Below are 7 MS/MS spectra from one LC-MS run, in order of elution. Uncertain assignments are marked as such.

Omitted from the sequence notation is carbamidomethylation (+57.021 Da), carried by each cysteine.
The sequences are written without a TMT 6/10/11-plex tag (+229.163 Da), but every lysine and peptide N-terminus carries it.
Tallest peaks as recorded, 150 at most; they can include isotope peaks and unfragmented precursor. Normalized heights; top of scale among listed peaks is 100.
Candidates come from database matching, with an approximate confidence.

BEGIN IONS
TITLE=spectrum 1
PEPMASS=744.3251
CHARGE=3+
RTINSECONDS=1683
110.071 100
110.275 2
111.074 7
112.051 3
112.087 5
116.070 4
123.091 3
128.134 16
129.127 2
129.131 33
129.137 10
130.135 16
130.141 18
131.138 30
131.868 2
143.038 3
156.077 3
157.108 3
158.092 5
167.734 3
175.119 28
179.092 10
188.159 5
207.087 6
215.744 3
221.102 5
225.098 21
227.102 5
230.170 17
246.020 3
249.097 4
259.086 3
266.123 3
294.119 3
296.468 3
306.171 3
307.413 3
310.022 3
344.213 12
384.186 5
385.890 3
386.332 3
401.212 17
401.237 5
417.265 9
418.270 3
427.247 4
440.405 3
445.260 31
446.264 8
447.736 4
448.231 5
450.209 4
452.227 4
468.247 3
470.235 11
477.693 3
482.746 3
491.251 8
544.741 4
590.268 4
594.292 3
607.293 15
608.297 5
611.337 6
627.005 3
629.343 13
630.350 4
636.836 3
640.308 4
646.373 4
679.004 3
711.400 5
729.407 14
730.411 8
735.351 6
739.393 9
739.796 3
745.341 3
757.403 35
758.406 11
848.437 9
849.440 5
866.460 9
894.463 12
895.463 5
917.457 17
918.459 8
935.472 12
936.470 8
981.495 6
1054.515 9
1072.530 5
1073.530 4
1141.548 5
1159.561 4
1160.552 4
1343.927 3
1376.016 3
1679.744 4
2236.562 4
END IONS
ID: NTPSQHS[+79.9663]HSIQHS[+79.9663]PER (tentative, 55%); alternatively NTPSQHSHS[+79.9663]IQHS[+79.9663]PER (tentative, 45%)
Peak annotations for the first candidate:
110.071  imm. H
111.074  imm. H isotope
112.087  imm. R-NH3
128.134  reporter
129.127  reporter
129.131  reporter
129.137  reporter
130.135  reporter
130.141  reporter
131.138  reporter
157.108  y1-H2O
158.092  y1-NH3
175.119  y1
207.087  internal HS-H2O
225.098  internal HS
227.102  internal PE
230.170  tag ion
266.123  internal QH
344.213  b1
384.186  y3-NH3
401.212  y3
417.265  a2
418.270  a2 isotope
427.247  b2-H2O
445.260  b2
446.264  b2 isotope
447.736  b6++
450.209  internal PSQH
470.235  y4-H3PO4
594.292  b9-H3PO4++
607.293  y5-H3PO4
608.297  y5-H3PO4 isotope
611.337  b4-H2O
629.343  b4
630.350  b4 isotope
729.407  a5
730.411  a5 isotope
735.351  y6-H3PO4
739.393  b5-H2O
757.403  b5
758.406  b5 isotope
848.437  y7-H3PO4
849.440  y7-H3PO4 isotope
894.463  b6
895.463  b6 isotope
935.472  y8-H3PO4
936.470  y8-H3PO4 isotope
1072.530  y9-H3PO4
1073.530  y9-H3PO4 isotope

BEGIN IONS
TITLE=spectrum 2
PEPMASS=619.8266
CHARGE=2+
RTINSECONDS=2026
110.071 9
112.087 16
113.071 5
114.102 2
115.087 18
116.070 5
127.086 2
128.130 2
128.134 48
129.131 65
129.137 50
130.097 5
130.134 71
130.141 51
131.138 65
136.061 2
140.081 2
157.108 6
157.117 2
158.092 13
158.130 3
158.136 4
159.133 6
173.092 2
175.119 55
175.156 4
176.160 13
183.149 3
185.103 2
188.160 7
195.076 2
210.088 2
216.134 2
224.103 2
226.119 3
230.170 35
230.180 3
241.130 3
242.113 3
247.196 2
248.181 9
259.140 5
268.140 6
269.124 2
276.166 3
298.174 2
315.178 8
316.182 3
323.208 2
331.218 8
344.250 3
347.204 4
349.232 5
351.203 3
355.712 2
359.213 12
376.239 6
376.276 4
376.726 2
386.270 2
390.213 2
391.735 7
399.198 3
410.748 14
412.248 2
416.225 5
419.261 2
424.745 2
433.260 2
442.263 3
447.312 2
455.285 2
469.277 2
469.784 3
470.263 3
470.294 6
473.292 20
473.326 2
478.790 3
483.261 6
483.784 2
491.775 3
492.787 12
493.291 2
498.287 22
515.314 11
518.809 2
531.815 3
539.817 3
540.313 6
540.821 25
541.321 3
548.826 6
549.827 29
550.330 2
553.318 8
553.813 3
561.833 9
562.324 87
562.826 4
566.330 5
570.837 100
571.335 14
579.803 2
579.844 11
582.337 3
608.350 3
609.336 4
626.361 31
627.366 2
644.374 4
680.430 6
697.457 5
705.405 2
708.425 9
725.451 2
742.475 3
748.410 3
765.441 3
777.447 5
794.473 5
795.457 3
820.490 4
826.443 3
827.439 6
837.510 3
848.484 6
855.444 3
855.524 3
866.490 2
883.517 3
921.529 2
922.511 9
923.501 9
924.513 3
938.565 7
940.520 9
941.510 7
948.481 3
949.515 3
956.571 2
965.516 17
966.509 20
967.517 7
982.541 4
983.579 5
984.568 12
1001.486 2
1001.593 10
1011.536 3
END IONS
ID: ERPLS[+79.9663]ATR (good, 90%); alternatively ERPLSAT[+79.9663]R (speculative, 5%)
Peak annotations for the first candidate:
112.087  imm. R-NH3
128.130  reporter
128.134  reporter
129.131  reporter
129.137  reporter
130.134  reporter
130.141  reporter
131.138  reporter
157.108  y1-H2O
158.092  y1-NH3
175.119  y1
230.170  tag ion
259.140  y2-NH3
276.166  y2
331.218  a1
347.204  y3
359.213  b1
391.735  y7-H3PO4++
416.225  y4-H3PO4
433.260  b6-H3PO4++
483.784  b7-H3PO4++
498.287  b2-NH3
515.314  b2
570.837  precursor-H3PO4++
571.335  precursor-H3PO4++ isotope
626.361  y6-H3PO4
627.366  y6-H3PO4 isotope
697.457  a4
708.425  b4-NH3
725.451  b4
794.473  b5-H3PO4

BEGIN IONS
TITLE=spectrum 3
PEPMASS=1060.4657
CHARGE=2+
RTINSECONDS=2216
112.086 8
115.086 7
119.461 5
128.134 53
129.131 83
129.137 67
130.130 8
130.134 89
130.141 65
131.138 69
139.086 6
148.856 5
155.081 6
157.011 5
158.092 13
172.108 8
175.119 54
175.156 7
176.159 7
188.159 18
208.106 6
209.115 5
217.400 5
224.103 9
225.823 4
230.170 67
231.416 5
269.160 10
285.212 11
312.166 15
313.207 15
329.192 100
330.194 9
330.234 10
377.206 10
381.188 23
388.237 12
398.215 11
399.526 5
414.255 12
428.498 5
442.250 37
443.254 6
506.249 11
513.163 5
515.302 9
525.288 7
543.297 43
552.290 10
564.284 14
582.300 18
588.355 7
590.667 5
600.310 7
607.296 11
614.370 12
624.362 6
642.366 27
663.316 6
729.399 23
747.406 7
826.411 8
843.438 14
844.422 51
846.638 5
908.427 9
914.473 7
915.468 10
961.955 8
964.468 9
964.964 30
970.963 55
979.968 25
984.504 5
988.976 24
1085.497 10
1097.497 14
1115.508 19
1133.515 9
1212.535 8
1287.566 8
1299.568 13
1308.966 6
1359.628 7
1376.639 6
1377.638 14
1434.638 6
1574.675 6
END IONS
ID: M[+15.9949]ETVS[+79.9663]NASSSSNPSSPGR (tentative, 40%); alternatively M[+15.9949]ETVSNASSSSNPSS[+79.9663]PGR (speculative, 35%)
Peak annotations for the first candidate:
112.086  imm. R-NH3
128.134  reporter
129.131  reporter
129.137  reporter
130.130  reporter
130.134  reporter
130.141  reporter
131.138  reporter
158.092  y1-NH3
175.119  y1
230.170  tag ion
312.166  y3-NH3
329.192  y3
330.194  y3 isotope
377.206  b1
398.215  y4-H2O
442.250  b2-CH4SO
443.254  b2-CH4SO isotope
506.249  b2
543.297  b3-CH4SO
582.300  y6-H2O
600.310  y6
607.296  b3
642.366  b4-CH4SO
1115.508  y12-H2O
1133.515  y12

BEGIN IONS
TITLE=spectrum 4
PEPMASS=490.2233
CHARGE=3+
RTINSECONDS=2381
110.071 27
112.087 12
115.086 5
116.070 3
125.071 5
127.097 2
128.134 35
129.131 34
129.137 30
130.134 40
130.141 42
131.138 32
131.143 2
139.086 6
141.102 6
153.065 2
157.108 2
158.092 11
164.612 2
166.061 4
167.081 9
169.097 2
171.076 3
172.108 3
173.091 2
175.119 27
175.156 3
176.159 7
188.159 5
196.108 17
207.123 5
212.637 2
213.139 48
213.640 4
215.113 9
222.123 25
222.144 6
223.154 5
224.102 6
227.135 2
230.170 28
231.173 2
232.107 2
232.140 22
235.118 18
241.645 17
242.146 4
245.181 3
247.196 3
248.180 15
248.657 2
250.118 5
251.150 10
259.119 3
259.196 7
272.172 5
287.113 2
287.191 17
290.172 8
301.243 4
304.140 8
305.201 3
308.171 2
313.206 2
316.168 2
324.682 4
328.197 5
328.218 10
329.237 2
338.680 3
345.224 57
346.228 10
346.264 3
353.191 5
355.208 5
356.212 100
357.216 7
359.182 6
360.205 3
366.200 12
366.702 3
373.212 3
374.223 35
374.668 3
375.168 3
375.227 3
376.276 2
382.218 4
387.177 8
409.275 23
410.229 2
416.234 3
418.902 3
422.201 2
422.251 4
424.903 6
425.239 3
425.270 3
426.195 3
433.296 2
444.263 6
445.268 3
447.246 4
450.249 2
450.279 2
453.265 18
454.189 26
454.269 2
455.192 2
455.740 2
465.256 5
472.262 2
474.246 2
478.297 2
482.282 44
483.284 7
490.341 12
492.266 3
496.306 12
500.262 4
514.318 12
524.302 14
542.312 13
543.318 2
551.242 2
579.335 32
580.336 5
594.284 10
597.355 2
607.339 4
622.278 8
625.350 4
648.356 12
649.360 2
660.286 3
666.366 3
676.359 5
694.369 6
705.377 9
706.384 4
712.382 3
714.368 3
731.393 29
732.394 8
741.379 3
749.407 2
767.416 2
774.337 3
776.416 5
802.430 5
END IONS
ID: GS[+79.9663]PATS[+79.9663]PHLGR (firm, 98%)
Peak annotations:
110.071  imm. H
112.087  imm. R-NH3
128.134  reporter
129.131  reporter
129.137  reporter
130.134  reporter
130.141  reporter
131.138  reporter
131.143  reporter
141.102  internal PA-CO
157.108  y1-H2O
158.092  y1-NH3
169.097  internal PA
173.091  internal AT
175.119  y1
207.123  internal PH-CO
215.113  y2-NH3
223.154  internal HL-CO
230.170  tag ion
231.173  tag ion isotope
232.140  y2
235.118  internal PH
241.645  y4++
242.146  y4++ isotope
251.150  internal HL
259.196  a1
287.191  b1
290.172  y5++
308.171  internal HLG
324.682  y6-H3PO4++
328.197  y3-NH3
345.224  y3
346.228  y3 isotope
356.212  b2-H3PO4
357.216  b2-H3PO4 isotope
426.195  a2
453.265  b3-H3PO4
454.189  b2
454.269  b3-H3PO4 isotope
455.192  b2 isotope
465.256  y4-NH3
482.282  y4
483.284  y4 isotope
524.302  b4-H3PO4
551.242  b3
579.335  y5
580.336  y5 isotope
594.284  a4
622.278  b4
625.350  b5-H3PO4
648.356  y6-H3PO4
649.360  y6-H3PO4 isotope
749.407  y7-H3PO4

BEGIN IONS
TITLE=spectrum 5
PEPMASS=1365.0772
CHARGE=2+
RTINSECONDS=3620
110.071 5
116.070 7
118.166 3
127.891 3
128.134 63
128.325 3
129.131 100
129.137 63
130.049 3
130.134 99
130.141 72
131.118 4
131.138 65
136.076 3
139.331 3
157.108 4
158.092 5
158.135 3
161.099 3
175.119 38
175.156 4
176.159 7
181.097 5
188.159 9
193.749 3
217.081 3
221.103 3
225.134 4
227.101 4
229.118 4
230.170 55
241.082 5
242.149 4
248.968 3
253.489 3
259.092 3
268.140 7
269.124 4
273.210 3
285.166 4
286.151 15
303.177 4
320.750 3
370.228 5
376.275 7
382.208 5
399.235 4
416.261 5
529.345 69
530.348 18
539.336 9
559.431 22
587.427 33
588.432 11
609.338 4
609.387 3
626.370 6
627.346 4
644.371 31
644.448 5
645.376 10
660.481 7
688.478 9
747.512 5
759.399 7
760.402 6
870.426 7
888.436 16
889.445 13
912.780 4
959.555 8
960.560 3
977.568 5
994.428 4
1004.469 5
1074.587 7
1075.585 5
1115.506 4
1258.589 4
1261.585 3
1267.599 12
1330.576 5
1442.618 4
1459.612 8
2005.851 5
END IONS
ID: KTSS[+79.9663]DDES[+79.9663]EEDEDDLLQR (fair, 70%); alternatively KTS[+79.9663]SDDES[+79.9663]EEDEDDLLQR (speculative, 30%)
Peak annotations for the first candidate:
128.134  reporter
129.131  reporter
129.137  reporter
130.134  reporter
130.141  reporter
131.138  reporter
157.108  y1-H2O
158.092  y1-NH3
175.119  y1
229.118  internal DL
230.170  tag ion
241.082  internal EE-H2O
242.149  internal LQ
259.092  internal EE
285.166  y2-H2O
286.151  y2-NH3
303.177  y2
399.235  y3-NH3
416.261  y3
529.345  y4
530.348  y4 isotope
559.431  a1
587.427  b1
588.432  b1 isotope
627.346  y5-NH3
644.371  y5
645.376  y5 isotope
660.481  a2
688.478  b2
747.512  a3
759.399  y6
760.402  y6 isotope
870.426  y7-H2O
888.436  y7
889.445  y7 isotope
959.555  b5-H3PO4
960.560  b5-H3PO4 isotope
1074.587  b6-H3PO4
1075.585  b6-H3PO4 isotope
1330.576  y11-H3PO4
1459.612  y12-H3PO4

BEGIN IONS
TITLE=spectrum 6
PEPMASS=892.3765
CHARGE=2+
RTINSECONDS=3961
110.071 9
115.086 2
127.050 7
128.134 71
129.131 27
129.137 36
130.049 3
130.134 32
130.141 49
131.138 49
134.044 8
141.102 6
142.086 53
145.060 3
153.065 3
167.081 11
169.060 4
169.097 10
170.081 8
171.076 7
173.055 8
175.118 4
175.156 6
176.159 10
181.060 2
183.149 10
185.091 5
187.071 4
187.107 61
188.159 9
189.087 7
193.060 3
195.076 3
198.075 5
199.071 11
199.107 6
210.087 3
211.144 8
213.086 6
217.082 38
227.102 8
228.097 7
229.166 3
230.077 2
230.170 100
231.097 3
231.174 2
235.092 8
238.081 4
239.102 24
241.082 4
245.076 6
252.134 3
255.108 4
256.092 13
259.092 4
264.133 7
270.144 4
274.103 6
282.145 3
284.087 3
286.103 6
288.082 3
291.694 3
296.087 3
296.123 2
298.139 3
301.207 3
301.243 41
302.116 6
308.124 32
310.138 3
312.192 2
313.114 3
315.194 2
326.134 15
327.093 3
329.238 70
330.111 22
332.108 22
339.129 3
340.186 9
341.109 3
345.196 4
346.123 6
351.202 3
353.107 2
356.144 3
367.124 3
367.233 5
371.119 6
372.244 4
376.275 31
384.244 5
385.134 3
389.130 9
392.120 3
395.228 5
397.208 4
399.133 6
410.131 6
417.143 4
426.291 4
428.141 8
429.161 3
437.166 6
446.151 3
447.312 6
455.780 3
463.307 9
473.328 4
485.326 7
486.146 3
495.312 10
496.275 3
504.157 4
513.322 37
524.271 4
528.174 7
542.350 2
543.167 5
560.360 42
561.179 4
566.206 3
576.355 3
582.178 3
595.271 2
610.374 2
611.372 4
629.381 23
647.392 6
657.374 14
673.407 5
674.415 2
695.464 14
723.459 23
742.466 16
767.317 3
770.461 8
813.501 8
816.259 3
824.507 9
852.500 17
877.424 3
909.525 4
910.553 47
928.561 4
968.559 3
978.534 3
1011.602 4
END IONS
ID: VPSPLEGSEGDGDT[+79.9663]D (fair, 75%); alternatively VPSPLEGS[+79.9663]EGDGDTD (speculative, 20%)
Peak annotations for the first candidate:
128.134  reporter
129.131  reporter
129.137  reporter
130.134  reporter
130.141  reporter
131.138  reporter
134.044  y1
217.082  y2-H3PO4
230.077  internal GDG
230.170  tag ion
231.174  tag ion isotope
256.092  internal EGS-H2O
264.133  internal PSP-H2O
274.103  internal EGS
282.145  internal PSP
288.082  internal DGD
301.243  a1
329.238  b1
332.108  y3-H3PO4
340.186  internal PLE
389.130  y4-H3PO4
395.228  internal PSPL
397.208  internal PLEG
426.291  b2
485.326  a3
495.312  b3-H2O
504.157  y5-H3PO4
513.322  b3
524.271  internal PSPLE
561.179  y6-H3PO4
610.374  b4
695.464  a5
723.459  b5
824.507  a6
852.500  b6
909.525  b7

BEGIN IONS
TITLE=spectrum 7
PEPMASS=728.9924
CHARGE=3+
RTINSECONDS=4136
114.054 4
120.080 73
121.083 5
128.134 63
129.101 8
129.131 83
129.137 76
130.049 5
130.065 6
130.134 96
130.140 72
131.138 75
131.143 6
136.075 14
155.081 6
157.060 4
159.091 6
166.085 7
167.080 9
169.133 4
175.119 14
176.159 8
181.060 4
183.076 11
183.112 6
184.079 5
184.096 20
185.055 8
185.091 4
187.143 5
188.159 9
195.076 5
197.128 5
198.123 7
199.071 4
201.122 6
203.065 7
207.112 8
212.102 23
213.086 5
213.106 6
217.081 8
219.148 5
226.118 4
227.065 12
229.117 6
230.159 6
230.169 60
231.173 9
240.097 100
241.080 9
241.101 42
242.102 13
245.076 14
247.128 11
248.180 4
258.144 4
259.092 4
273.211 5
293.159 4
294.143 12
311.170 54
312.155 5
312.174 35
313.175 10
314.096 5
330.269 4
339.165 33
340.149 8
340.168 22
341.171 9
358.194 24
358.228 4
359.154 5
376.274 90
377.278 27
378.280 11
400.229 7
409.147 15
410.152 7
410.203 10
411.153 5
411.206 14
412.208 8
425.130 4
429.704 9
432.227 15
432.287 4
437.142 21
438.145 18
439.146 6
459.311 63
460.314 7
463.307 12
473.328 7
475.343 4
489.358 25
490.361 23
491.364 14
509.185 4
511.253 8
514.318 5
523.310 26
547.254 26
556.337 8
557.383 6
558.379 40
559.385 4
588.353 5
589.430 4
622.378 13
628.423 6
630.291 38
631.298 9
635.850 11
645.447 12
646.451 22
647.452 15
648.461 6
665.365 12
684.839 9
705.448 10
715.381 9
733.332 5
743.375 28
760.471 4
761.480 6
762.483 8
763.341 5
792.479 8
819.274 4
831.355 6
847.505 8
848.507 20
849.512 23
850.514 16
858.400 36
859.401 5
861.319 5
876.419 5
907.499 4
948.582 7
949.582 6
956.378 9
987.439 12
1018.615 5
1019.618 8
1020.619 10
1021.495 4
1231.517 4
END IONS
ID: SDDT[+79.9663]LDEEDSFVM[+15.9949]K (firm, 99%)
Peak annotations:
120.080  imm. F
121.083  imm. F isotope
128.134  reporter
129.131  reporter
129.137  reporter
130.134  reporter
130.140  reporter
131.138  reporter
131.143  reporter
230.169  tag ion
231.173  tag ion isotope
376.274  y1
377.278  y1 isotope
378.280  y1 2nd isotope
432.227  b2
459.311  y2-CH4SO
460.314  y2-CH4SO isotope
523.310  y2
547.254  b3
558.379  y3-CH4SO
559.385  y3-CH4SO isotope
622.378  y3
630.291  b4-H3PO4
631.298  b4-H3PO4 isotope
705.448  y4-CH4SO
743.375  b5-H3PO4
792.479  y5-CH4SO
858.400  b6-H3PO4
859.401  b6-H3PO4 isotope
907.499  y6-CH4SO
956.378  b6
987.439  b7-H3PO4
1231.517  b9-H3PO4

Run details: The sample analysed here came from Homo sapiens. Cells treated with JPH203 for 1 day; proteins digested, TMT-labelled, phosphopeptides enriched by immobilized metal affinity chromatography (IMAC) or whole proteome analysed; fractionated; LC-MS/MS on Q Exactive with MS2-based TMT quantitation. Sample conditions: strain: KKU-100; material: biliary tract cancer cells; extract: IMAC phosphopeptide enrichment. Peptides were produced with trypsin as the protease. Instrument used: Q Exactive.